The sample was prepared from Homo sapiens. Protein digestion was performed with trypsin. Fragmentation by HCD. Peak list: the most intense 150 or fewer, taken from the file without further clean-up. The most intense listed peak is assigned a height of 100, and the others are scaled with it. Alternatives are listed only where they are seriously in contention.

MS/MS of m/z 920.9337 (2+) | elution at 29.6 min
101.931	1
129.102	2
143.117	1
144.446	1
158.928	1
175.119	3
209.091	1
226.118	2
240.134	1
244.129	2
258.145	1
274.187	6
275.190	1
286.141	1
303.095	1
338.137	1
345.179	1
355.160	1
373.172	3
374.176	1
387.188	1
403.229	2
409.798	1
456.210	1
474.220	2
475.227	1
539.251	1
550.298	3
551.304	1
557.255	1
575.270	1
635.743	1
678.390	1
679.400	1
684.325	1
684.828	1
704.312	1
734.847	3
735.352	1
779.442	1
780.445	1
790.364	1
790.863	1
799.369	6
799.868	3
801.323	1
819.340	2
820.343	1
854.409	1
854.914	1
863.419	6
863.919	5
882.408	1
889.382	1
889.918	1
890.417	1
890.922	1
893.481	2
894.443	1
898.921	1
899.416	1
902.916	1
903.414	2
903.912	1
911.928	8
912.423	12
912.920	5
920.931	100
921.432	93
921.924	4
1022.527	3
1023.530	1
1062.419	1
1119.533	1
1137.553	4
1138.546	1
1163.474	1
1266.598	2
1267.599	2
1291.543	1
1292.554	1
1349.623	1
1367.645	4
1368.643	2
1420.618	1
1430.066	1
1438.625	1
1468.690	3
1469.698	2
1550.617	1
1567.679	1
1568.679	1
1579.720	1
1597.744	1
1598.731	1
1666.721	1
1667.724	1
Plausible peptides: {"DKETTEN(deam)ENTKFEVR": 0.99}
Chemical formula: C76H121N21O32 | Precursor mass error: +2.3 ppm | Intensity explained: 94% | Cleavages seen: 14 of 14 | Protein match: Secretogranin-1 (CHGB, P05060) | Protein's organism: Homo sapiens
Peaks accounted for: 920.931 is prec++; 921.432 is prec++ M+1; 912.423 is prec-NH3++; 911.928 is prec-H2O++; 863.419 is y14++; 799.369 is y13++; 274.187 is y2; 863.919 is y14++ M+1; 912.920 is prec-NH3++ M+1; 1137.553 is y9; 1367.645 is y11; 734.847 is y12++; 1468.690 is y12; 1022.527 is y8; 799.868 is y13++ M+1; 550.298 is y4; 175.119 is y1; 373.172 is b3; 1266.598 is y10; 819.340 is b7; 1469.698 is y12 M+1; 403.229 is y3; 474.220 is b4; 1368.643 is y11 M+1; 226.118 is b2-H2O; 1267.599 is y10 M+1; 893.481 is y7; 244.129 is b2; 735.352 is y12++ M+1; 704.312 is b6; 355.160 is b3-H2O; 1138.546 is y9 M+1; 1567.679 is b13; 1597.744 is y13; 790.863 is y13-NH3++; 790.364 is y13-H2O++; 1023.530 is y8 M+1; 678.390 is y5; 1568.679 is b13 M+1; 575.270 is b5; 854.914 is y14-NH3++; 854.409 is y14-H2O++; 1163.474 is b10; 820.343 is b7 M+1; 684.325 is y11++; 779.442 is y6; 240.134 is internal KE-H2O; 456.210 is b4-H2O; 1579.720 is y13-H2O; 1062.419 is b9; 557.255 is b5-H2O; 374.176 is b3 M+1; 801.323 is b7-H2O; 1420.618 is b12-H2O; 1438.625 is b12; 551.304 is y4 M+1; 780.445 is y6 M+1; 1349.623 is y11-H2O; 475.227 is b4 M+1; 1119.533 is y9-H2O; 684.828 is y11++ M+1; 345.179 is a3; 258.145 is internal KE; 275.190 is y2 M+1